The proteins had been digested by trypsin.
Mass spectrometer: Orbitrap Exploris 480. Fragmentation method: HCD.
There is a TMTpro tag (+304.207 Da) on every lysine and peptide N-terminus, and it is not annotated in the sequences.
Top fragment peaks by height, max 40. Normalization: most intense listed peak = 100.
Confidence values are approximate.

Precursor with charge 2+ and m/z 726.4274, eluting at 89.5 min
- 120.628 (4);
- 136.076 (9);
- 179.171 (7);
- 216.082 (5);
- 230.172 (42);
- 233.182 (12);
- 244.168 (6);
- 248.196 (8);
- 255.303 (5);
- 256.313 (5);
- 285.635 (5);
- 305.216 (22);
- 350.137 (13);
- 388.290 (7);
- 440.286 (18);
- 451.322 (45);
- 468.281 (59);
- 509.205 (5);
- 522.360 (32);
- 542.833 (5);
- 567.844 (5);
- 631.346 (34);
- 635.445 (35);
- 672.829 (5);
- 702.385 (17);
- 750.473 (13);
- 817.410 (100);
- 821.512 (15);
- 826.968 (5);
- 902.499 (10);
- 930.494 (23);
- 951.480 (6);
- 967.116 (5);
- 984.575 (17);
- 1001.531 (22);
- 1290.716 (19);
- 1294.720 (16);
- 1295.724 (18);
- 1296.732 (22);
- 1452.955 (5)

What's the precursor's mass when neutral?
The neutral mass is 1450.840 Da, from (m/z − 1.00728) × 2.

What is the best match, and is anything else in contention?
YYADIAK
Probability: 99%

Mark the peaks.
Imm-Y (136.076), cleaved tag (305.216), int. YAD (350.137), a1 (440.286), y1 (451.322), b1 (468.281), y2 (522.360), b2 (631.346), y3 (635.445), b3 (702.385), y4 (750.473), b4 (817.410), y5 (821.512), a5 (902.499), b5 (930.494), y6 (984.575), b6 (1001.531)

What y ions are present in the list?
y1, y2, y3, y4, y5 and y6.

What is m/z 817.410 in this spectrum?
The m/z 817.410 peak is b4, meaning the first 4 residues (YYAD), charge 1+.

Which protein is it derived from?
Plexin-A1 (Plxna1, P70206), residues 1814 to 1820 (not unique: other genes encoding it, 1).

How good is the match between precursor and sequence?
Theory gives m/z 726.4231; the error is then +5.9 ppm.